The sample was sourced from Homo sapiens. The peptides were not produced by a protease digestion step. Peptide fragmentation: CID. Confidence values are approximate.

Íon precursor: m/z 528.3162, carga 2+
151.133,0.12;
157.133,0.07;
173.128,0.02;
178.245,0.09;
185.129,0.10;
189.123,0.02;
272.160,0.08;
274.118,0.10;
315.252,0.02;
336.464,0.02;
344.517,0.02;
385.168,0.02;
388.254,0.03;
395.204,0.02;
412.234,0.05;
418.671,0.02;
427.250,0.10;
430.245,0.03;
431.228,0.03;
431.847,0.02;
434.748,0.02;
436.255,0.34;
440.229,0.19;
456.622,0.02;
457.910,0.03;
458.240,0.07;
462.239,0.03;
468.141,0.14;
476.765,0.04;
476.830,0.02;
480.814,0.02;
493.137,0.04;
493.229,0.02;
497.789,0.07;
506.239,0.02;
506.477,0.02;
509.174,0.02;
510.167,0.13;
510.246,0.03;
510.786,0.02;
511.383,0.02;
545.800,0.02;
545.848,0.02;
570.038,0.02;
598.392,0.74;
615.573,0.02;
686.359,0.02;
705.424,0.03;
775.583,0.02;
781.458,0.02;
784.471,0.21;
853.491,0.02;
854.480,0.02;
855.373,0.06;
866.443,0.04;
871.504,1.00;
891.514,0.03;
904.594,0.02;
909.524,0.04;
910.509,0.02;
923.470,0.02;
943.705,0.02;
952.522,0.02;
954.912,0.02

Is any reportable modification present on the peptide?
No modification to report.

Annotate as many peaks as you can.
388.254: y3 +LQK
598.392: y5 +PL
784.471: y6 +W
871.504: y7 +S
436.255: y7^2+
185.129: b2 +AI
272.160: b3 +S
458.240: b4 +W
781.458: b7 +PLL
909.524: b8 +Q
853.491: y7-18
854.480: y7-17
427.250: y7-18^2+
440.229: b4-18
891.514: b8-18
157.133: a2
430.245: a4
274.118: int. SW

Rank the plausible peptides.
AISWPLLQK, probability 0.99